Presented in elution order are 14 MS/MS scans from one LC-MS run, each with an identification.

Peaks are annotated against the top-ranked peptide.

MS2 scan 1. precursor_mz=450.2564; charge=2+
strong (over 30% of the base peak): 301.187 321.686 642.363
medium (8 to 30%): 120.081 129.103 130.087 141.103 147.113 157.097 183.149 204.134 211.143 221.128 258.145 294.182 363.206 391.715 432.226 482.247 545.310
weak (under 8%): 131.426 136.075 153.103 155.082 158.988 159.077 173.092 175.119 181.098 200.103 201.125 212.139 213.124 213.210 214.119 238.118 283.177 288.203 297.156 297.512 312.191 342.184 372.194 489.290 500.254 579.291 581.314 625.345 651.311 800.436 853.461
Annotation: 147.113 -> y1, 204.134 -> y2, 301.187 -> y3, 432.226 -> y4, 545.310 -> y5, 642.363 -> y6, 321.686 -> y6^2, 800.436 -> y8, 157.097 -> b2, 258.145 -> b3, 130.087 -> y1-NH3, 283.177 -> y3-H2O, 363.206 -> y7-H2O^2, 391.715 -> y8-H2O^2, 581.314 -> b6-H2O, 129.103 -> a2, 155.082 -> int(PG), 159.077 -> int(GT), 183.149 -> int(PL-CO), 211.143 -> int(PL), 294.182 -> int(TPL-H2O), 312.191 -> int(TPL), 342.184 -> int(PLM)
Putative peptide: VGTPLMPGK, high
PTMs: none; Calculated mass: 898.4946 Da; From protein: Glucan endo-1,3-beta-D-glucosidase (OLE9, Q94G86); Organism: Olea europaea; Measured neutral mass: 898.498 Da

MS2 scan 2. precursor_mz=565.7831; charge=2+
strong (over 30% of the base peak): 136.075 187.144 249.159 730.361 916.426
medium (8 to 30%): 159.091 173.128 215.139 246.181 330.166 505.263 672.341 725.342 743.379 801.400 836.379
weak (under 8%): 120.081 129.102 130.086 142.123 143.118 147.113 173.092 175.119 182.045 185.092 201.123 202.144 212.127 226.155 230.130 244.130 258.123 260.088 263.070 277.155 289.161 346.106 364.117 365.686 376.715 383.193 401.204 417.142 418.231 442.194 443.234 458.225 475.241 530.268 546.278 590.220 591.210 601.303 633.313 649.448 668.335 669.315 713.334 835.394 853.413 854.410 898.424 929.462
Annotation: 175.119 -> y1, 289.161 -> y3, 475.241 -> y4, 546.278 -> y5, 633.313 -> y6, 730.361 -> y7, 365.686 -> y7^2, 801.400 -> y8, 916.426 -> y9, 215.139 -> b2, 330.166 -> b3, 401.204 -> b4, 713.334 -> y7-NH3, 898.424 -> y9-H2O, 383.193 -> b4-H2O, 187.144 -> a2, 185.092 -> int(PS), 230.130 -> int(AW-CO), 258.123 -> int(AW), 159.091 -> Imm-W
Putative peptide: TIDAPSAWGGR, high
PTMs: none; Calculated mass: 1129.5516 Da; From protein: Thaumatin-like protein (OLEA9_A079681, A0A8S0VHX1); Organism: Olea europaea; Measured neutral mass: 1129.552 Da

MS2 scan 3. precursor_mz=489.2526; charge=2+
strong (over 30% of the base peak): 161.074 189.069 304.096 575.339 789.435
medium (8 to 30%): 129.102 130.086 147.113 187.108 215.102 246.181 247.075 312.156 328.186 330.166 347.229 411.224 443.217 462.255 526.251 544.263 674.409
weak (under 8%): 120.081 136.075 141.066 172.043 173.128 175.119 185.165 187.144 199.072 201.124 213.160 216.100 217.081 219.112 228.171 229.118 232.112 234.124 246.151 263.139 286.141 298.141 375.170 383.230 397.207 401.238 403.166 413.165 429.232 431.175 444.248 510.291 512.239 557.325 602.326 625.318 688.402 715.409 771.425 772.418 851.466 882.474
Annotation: 147.113 -> y1, 246.181 -> y2, 347.229 -> y3, 462.255 -> y4, 575.339 -> y5, 674.409 -> y6, 789.435 -> y7, 189.069 -> b2, 304.096 -> b3, 403.166 -> b4, 129.102 -> y1-H2O, 130.086 -> y1-NH3, 228.171 -> y2-H2O, 444.248 -> y4-H2O, 557.325 -> y5-H2O, 771.425 -> y7-H2O, 161.074 -> a2, 375.170 -> a4, 173.128 -> int(TV-CO), 185.165 -> int(VI-CO), 187.108 -> int(DV-CO), 199.072 -> int(DT-H2O), 201.124 -> int(TV), 213.160 -> int(VI), 215.102 -> int(DV), 217.081 -> int(DT), 229.118 -> int(ID), 247.075 -> int(MD), 312.156 -> int(IDT-H2O), 328.186 -> int(DVI), 330.166 -> int(IDT), 429.232 -> int(VIDT), 443.217 -> int(DVID)
Putative peptide: GMDVIDTVK, high
PTMs: none; Calculated mass: 976.4899 Da; From protein: Peroxidase (OLEA9_A024386, A0A8S0U4X4); Organism: Olea europaea; Measured neutral mass: 976.491 Da

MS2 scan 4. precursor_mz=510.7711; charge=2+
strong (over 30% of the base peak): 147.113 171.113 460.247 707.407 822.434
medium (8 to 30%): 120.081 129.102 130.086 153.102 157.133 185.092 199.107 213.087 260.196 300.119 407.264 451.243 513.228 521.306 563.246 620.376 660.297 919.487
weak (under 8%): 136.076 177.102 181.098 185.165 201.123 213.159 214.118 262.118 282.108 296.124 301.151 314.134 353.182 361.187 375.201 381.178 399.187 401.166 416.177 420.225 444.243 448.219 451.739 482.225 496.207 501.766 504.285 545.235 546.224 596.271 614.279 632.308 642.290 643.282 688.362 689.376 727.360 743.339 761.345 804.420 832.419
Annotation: 147.113 -> y1, 260.196 -> y2, 407.264 -> y3, 521.306 -> y4, 620.376 -> y5, 707.407 -> y6, 822.434 -> y7, 919.487 -> y8, 460.247 -> y8^2, 199.107 -> b2, 314.134 -> b3, 401.166 -> b4, 614.279 -> b6, 761.345 -> b7, 129.102 -> y1-H2O, 130.086 -> y1-NH3, 504.285 -> y4-NH3, 804.420 -> y7-H2O, 451.243 -> y8-H2O^2, 181.098 -> b2-H2O, 296.124 -> b3-H2O, 482.225 -> b5-H2O, 596.271 -> b6-H2O, 743.339 -> b7-H2O, 171.113 -> a2, 501.766 -> precursor-H2O^2, 185.092 -> int(PD-CO), 213.087 -> int(PD), 214.118 -> int(VN), 262.118 -> int(NF), 282.108 -> int(PDS-H2O), 300.119 -> int(PDS), 301.151 -> int(SVN), 361.187 -> int(VNF), 375.201 -> int(NFL), 399.187 -> int(PDSV), 416.177 -> int(DSVN), 448.219 -> int(SVNF), 513.228 -> int(PDSVN), 660.297 -> int(PDSVNF), 120.081 -> Imm-F
Putative peptide: TPDSVNFLK, high
PTMs: none; Calculated mass: 1019.5288 Da; From protein: Berberine bridge enzyme-like 21 (OLEA9_A087760, A0A8S0TPM4); Organism: Olea europaea; Measured neutral mass: 1019.528 Da

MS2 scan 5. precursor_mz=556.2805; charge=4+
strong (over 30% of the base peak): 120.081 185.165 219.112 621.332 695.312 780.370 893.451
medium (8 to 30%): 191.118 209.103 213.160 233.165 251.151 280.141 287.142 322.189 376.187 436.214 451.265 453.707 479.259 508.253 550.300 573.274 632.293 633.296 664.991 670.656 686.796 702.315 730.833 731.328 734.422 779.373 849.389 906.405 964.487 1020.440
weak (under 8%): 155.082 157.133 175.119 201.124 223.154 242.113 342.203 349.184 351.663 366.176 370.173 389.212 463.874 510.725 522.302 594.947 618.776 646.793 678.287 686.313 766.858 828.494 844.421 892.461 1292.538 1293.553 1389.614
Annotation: 175.119 -> y1, 349.184 -> y3, 436.214 -> y4, 573.274 -> y5, 287.142 -> y5^2, 702.315 -> y6, 351.663 -> y6^2, 849.389 -> y7, 906.405 -> y8, 453.707 -> y8^2, 1020.440 -> y9, 510.725 -> y9^2, 1292.538 -> y12, 646.793 -> y12^2, 1389.614 -> y13, 695.312 -> y13^2, 463.874 -> y13^3, 730.833 -> y14^2, 670.656 -> y19^3, 213.160 -> b2, 686.313 -> y13-H2O^2, 686.796 -> y13-NH3^2, 185.165 -> a2, 155.082 -> int(PG), 209.103 -> int(HA), 223.154 -> int(LH-CO), 242.113 -> int(PGS), 251.151 -> int(LH), 280.141 -> int(HAA), 322.189 -> int(LHA), 342.203 -> int(ILD), 366.176 -> int(DLH), 370.173 -> int(PGSQ), 479.259 -> int(LDLH), 120.081 -> Imm-F, 731.328 -> y14^2 iso1
Putative peptide: VILDLHAAPGSQNGFEHSSSR, high
PTMs: none; Calculated mass: 2221.0876 Da; Measured neutral mass: 2221.093 Da

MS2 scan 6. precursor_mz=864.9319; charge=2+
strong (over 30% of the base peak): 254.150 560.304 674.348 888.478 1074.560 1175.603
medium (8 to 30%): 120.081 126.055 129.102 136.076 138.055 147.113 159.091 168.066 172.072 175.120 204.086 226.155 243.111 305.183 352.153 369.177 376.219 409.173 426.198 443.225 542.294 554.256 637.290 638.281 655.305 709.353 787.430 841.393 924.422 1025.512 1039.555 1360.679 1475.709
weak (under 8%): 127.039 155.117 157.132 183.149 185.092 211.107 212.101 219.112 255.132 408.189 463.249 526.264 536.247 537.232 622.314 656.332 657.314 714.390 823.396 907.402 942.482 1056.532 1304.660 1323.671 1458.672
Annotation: 147.113 -> y1, 841.393 -> y7, 1025.512 -> y9, 1323.671 -> y12, 172.072 -> b2, 243.111 -> b3, 129.102 -> y1-H2O, 136.076 -> Imm-Y
Putative peptide: GNAYAQVAISTEDVYK, fairly high
PTMs: none; Calculated mass: 1727.8366 Da; From protein: Lactoylglutathione lyase (OLEA9_A017015, A0A8S0QBM2); Organism: Olea europaea; Measured neutral mass: 1727.849 Da

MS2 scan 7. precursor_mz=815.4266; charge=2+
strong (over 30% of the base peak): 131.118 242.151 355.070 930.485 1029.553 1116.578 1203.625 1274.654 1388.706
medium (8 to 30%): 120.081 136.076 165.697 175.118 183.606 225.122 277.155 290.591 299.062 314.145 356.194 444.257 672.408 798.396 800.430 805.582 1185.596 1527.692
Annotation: 175.118 -> y1, 672.408 -> y6, 930.485 -> y8, 1029.553 -> y9, 1116.578 -> y10, 1203.625 -> y11, 1274.654 -> y12, 1388.706 -> y13, 242.151 -> b2, 356.194 -> b3, 1185.596 -> y11-H2O, 225.122 -> b2-NH3, 314.145 -> int(QNA)
Putative peptide: LQNASSVEEALEIAR, high
PTMs: none; Calculated mass: 1628.8370 Da; From protein: monodehydroascorbate reductase (NADH) (OLEA9_A103723, A0A8S0U2B1); Organism: Olea europaea; Measured neutral mass: 1628.839 Da

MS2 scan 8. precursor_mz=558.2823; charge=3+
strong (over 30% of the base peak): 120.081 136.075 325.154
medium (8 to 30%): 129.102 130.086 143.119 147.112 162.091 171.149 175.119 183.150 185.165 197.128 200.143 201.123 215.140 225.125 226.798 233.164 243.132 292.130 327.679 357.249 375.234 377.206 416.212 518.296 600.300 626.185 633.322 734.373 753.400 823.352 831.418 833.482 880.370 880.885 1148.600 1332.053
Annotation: 175.119 -> y1, 518.296 -> y4, 633.322 -> y5, 734.373 -> y6, 831.418 -> y7, 416.212 -> y7^2, 243.132 -> b2, 225.125 -> b2-H2O, 215.140 -> a2
Putative peptide: EIEIDIEPTDTIER, fairly high
PTMs: none; Calculated mass: 1671.8203 Da; From protein: Ubiquitin-NEDD8 RUB2 (OLEA9_A057329, A0A8S0TRV6); Organism: Olea europaea; Measured neutral mass: 1671.825 Da

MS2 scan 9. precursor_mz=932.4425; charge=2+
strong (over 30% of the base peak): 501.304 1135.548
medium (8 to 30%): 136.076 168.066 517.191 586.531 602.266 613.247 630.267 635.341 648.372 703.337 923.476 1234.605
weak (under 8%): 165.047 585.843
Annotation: 501.304 -> y5, 648.372 -> y6, 923.476 -> y9, 1135.548 -> y11, 1234.605 -> y12, 517.191 -> b5, 630.267 -> b6, 613.247 -> b6-NH3
Putative peptide: DSEGQLVPDSGMFPSGIK, fairly high
PTMs: none; Calculated mass: 1862.8720 Da; From protein: Alpha-galactosidase (OLEA9_A078785, A0A8S0TIE0); Organism: Olea europaea; Measured neutral mass: 1862.870 Da

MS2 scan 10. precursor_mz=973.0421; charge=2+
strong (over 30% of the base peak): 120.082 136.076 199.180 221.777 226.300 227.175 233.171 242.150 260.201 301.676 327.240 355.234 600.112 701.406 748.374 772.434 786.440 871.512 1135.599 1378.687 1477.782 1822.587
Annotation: 260.201 -> y2, 701.406 -> y7, 772.434 -> y8, 871.512 -> y9, 1135.599 -> y11, 1378.687 -> y13, 1477.782 -> y14, 227.175 -> b2, 355.234 -> b4, 199.180 -> a2, 327.240 -> a4, 242.150 -> int(LAG), 136.076 -> Imm-Y
Putative peptide: ILAGLVDQYTVAGNAQALK, high
PTMs: none; Calculated mass: 1944.0680 Da; Measured neutral mass: 1944.070 Da

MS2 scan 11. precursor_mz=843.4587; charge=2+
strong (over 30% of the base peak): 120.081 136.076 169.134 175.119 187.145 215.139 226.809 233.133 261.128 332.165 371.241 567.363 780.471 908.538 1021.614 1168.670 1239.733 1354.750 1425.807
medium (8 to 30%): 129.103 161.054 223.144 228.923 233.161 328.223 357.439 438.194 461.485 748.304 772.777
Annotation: 175.119 -> y1, 371.241 -> y3, 567.363 -> y5, 780.471 -> y7, 908.538 -> y8, 1021.614 -> y9, 1168.670 -> y10, 1239.733 -> y11, 1354.750 -> y12, 1425.807 -> y13, 261.128 -> b2, 332.165 -> b3, 233.133 -> a2, 120.081 -> Imm-F
Putative peptide: M[+15.9949]LADAFLQNVPVPVR, high
PTMs: oxidation on M1; Calculated mass: 1684.8971 Da; From protein: Sialate O-acetylesterase domain-containing protein (OLEA9_A025197, A0A8S0P8P7); Organism: Olea europaea; Measured neutral mass: 1684.903 Da

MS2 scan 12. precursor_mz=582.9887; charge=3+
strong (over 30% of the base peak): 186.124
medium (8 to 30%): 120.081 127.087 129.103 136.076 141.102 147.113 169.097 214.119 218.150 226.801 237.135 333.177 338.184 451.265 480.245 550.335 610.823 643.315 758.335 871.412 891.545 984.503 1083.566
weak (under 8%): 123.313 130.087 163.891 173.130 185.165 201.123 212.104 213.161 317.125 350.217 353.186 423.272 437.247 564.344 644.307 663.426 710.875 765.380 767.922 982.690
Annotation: 147.113 -> y1, 218.150 -> y2, 333.177 -> y3, 480.245 -> y4, 643.315 -> y5, 758.335 -> y6, 871.412 -> y7, 984.503 -> y8, 1083.566 -> y9, 610.823 -> y10^2, 710.875 -> y12^2, 214.119 -> b2, 129.103 -> y1-H2O, 130.087 -> y1-NH3, 201.123 -> y2-NH3, 186.124 -> a2, 185.165 -> int(VL-CO), 213.161 -> int(VL), 237.135 -> int(HV), 338.184 -> int(SLH), 350.217 -> int(LHV), 451.265 -> int(LSLH), 120.081 -> Imm-F, 136.076 -> Imm-Y
Putative peptide: NVLSLHVLLDYFDAK, high
PTMs: none; Calculated mass: 1745.9352 Da; From protein: Fasciclin-like arabinogalactan 1 (OLEA9_A015667, A0A8S0SSC1); Organism: Olea europaea; Measured neutral mass: 1745.944 Da

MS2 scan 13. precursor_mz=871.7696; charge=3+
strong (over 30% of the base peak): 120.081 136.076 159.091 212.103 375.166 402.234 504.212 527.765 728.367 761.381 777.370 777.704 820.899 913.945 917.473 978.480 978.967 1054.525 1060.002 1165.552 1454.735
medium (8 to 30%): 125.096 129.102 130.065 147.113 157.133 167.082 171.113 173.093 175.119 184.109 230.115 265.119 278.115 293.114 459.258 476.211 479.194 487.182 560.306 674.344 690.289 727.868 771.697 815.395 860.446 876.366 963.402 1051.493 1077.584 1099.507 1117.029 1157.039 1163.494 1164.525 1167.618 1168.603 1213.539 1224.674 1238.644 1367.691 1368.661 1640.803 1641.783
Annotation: 147.113 -> y1, 402.234 -> y4, 459.258 -> y5, 560.306 -> y6, 674.344 -> y7, 761.381 -> y8, 860.446 -> y9, 917.473 -> y10, 1054.525 -> y11, 527.765 -> y11^2, 1167.618 -> y12, 1238.644 -> y13, 1367.691 -> y14, 1454.735 -> y15, 727.868 -> y15^2, 1640.803 -> y16, 820.899 -> y16^2, 913.945 -> y17^2, 978.480 -> y18^2, 1060.002 -> y19^2, 1117.029 -> y20^2, 1165.552 -> y21^2, 777.370 -> y21^3, 171.113 -> b2, 129.102 -> y1-H2O, 1051.493 -> y19-NH3^2, 1157.039 -> y21-NH3^2, 184.109 -> int(PN-CO), 212.103 -> int(PN), 265.119 -> int(YE-CO), 278.115 -> int(NY), 293.114 -> int(YE), 375.166 -> int(PNY), 479.194 -> int(YEW), 504.212 -> int(PNYE), 690.289 -> int(PNYEW), 876.366 -> int(PNYEWW), 136.076 -> Imm-Y, 159.091 -> Imm-W, 728.367 -> y15^2 iso1, 777.704 -> y21^3 iso1
Putative peptide: LGIPNYEWWSEALHGVSNTGPGTK, fairly high
PTMs: none; Calculated mass: 2612.2660 Da; From protein: Beta-xylosidase alpha-L-arabinofuranosidase 2-like (OLEA9_A062204, A0A8S0P6X0); Organism: Olea europaea; Measured neutral mass: 2612.287 Da

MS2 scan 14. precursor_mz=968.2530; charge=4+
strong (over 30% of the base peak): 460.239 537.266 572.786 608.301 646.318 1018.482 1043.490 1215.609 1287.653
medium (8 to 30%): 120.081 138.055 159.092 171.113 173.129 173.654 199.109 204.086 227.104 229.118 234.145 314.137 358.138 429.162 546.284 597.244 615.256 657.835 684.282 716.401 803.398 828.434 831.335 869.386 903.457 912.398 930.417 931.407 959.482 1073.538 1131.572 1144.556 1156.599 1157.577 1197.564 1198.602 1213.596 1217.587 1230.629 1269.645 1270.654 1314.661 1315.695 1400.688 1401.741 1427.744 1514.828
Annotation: 234.145 -> y2, 460.239 -> y4, 646.318 -> y5, 903.457 -> y8, 1018.482 -> y9, 1131.572 -> y10, 1230.629 -> y11, 1287.653 -> y12, 199.109 -> b2, 546.284 -> b5, 716.401 -> b7, 959.482 -> b9, 1073.538 -> b10, 1144.556 -> b11, 1215.609 -> b12, 1314.661 -> b13, 1427.744 -> b14, 1213.596 -> y11-NH3, 1269.645 -> y12-H2O, 1270.654 -> y12-NH3, 171.113 -> a2, 227.104 -> int(PE), 229.118 -> int(LD), 314.137 -> int(PES), 429.162 -> int(PESD), 120.081 -> Imm-F, 159.092 -> Imm-W
Putative peptide: TPSFLGLDQNAAVLPESDSVSEVIIGVLDTGVWPESK, fairly high
PTMs: none; Calculated mass: 3868.9622 Da; From protein: Subtilisin-like protease (OLEA9_A038678, A0A8S0Q1I6); Organism: Olea europaea; Measured neutral mass: 3868.983 Da

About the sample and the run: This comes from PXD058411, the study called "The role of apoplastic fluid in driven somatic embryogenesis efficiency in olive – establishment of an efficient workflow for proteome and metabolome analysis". Organism of origin: Olea europaea subsp. europaea. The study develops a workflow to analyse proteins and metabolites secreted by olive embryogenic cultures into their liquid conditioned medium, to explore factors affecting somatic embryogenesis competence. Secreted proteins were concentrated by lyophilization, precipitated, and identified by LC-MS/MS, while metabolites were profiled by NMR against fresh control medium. Sample conditions: strain: cultivar Galega vulgar, embryogenic line; material: conditioned culture medium (secretome). The peptides result from digestion with trypsin. Instrument used: Orbitrap Exploris 240.